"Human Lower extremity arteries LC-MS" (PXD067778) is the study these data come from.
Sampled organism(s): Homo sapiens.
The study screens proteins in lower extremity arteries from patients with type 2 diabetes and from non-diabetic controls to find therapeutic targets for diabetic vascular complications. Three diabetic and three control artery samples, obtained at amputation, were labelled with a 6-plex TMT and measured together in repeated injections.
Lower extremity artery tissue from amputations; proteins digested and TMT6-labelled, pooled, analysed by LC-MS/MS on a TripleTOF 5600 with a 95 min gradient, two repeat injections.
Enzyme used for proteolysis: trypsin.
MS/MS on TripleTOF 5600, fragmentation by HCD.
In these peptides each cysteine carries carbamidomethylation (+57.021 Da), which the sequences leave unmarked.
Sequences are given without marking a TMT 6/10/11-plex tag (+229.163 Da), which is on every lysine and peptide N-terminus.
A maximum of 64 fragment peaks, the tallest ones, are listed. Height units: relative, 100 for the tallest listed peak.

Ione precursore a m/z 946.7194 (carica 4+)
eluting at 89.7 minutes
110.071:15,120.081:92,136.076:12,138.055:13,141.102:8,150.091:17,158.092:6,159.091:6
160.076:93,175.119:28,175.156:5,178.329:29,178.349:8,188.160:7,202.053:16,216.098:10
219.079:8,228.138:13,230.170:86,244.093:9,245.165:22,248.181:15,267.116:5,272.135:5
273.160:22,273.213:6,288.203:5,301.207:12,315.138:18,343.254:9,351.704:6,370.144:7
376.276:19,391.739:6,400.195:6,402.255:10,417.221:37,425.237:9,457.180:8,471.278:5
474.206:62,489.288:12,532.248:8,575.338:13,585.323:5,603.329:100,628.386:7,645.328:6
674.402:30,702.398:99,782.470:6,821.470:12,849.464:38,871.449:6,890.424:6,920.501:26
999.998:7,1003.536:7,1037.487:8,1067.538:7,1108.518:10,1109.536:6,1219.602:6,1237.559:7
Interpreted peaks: 603.329 -> b4; 702.398 -> b5; 120.081 -> Imm-F; 230.170 -> intact tag; 849.464 -> b6; 417.221 -> y3; 674.402 -> a5; 175.119 -> y1; 920.501 -> b7; 575.338 -> a4; 301.207 -> b1; 489.288 -> b3; 821.470 -> a6; 1108.518 -> y9; 216.098 -> int QS; 402.255 -> b2; 244.093 -> int DQ; 1037.487 -> y8; 532.248 -> y4; 219.079 -> int AM[Oxidation]; 1237.559 -> y10; 1067.538 -> b8; 1003.536 -> b8-CH4SO; 999.998 -> y14^2+; 1219.602 -> y18-NH3^2+; 871.449 -> y12^2+; 645.328 -> y5; 400.195 -> y3-NH3; 273.213 -> a1; 890.424 -> y7; 158.092 -> y1-NH3; 471.278 -> b3-H2O; 585.323 -> b4-H2O; 272.135 -> y2-NH3
Candidate: ATSNVFAM[Oxidation]FDQSQIQEFKEAFNMIDQNR (secure, 99%)
Error: +1.2 ppm | Explained intensity: 61% | Bonds covered: 18 of 27 | Observed mass: 3782.848 Da